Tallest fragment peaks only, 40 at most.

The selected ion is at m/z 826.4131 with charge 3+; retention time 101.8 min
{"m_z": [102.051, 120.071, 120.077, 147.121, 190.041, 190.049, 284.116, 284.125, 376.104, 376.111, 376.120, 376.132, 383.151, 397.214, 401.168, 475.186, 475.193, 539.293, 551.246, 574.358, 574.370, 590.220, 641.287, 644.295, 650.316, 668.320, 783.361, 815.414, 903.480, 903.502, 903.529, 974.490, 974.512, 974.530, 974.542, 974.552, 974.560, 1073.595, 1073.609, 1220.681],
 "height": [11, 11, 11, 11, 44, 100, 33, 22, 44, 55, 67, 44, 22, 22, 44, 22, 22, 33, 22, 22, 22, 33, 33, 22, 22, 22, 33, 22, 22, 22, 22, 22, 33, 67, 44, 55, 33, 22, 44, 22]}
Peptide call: [Acetyl]-M[Oxidation]EGVDPAVEEAAFVADDVSNIIK (90%)
Modifications: acetylation on the N-terminus and oxidation on M1 | Elemental formula: C107H169N25O40S | Theoretical neutral mass: 2476.1679 Da | Error: +20.0 ppm | Explained intensity: 17% | Bonds covered: 7 of 22 | Protein: Dynein light chain Tctex1 (CHLRE_01g004250v5, O64980) | Neutral mass: 2476.217 Da
Explained peaks: 376.120 is b3 | 475.186 is b4 | 574.358 is y5 | 590.220 is b5 | 903.480 is y8 | 974.512 is y9 | 1073.595 is y10

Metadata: The sample is from Chlamydomonas reinhardtii. Proteolytic enzyme: trypsin. The peptides were measured on TripleTOF 5600.